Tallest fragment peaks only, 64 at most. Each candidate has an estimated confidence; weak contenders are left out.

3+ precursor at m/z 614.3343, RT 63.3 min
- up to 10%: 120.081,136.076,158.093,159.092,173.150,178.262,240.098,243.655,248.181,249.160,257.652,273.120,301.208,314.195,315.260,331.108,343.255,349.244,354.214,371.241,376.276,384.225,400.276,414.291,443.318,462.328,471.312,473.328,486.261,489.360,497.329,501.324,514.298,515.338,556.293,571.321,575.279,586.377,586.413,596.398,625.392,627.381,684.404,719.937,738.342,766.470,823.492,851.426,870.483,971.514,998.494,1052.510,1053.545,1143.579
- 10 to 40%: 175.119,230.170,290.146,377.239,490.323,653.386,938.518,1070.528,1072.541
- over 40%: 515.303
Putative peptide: [+229.1629]-FHLASADWIAEPVR, probability 99%
Matched intensity: 27%
Observed mass: 1839.981 Da
Stretches of unproven order: S5-D7, A10-E11, P12-V13
Fragment ions: 230.170 [whole tag], 175.119 [y(1)], 377.239 [b(1)], 514.298 [b(2)], 571.321 [y(5)], 349.244 [a(1)], 371.241 [y(3)], 971.514 [b(7)], 684.404 [y(6)], 159.092 [imm(W)], 120.081 [imm(F)], 354.214 [y(3)-NH3], 870.483 [y(7)], 158.093 [y(1)-NH3], 627.381 [b(3)], 486.261 [b(7)²⁺], 314.195 [b(3)²⁺], 384.225 [b(5)-H2O²⁺], 257.652 [b(2)²⁺], 1143.579 [y(10)]

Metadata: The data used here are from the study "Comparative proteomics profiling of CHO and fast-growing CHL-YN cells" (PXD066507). The biological source of the sample is Cricetulus griseus. Sample conditions: tmt channels: CHO-K1-IgG cells, CHL-YN-IgG cells, lung tissue (triplicates); fraction: 12. Protein digestion was performed with trypsin. Spectra from Orbitrap Fusion Lumos, fragmentation method HCD.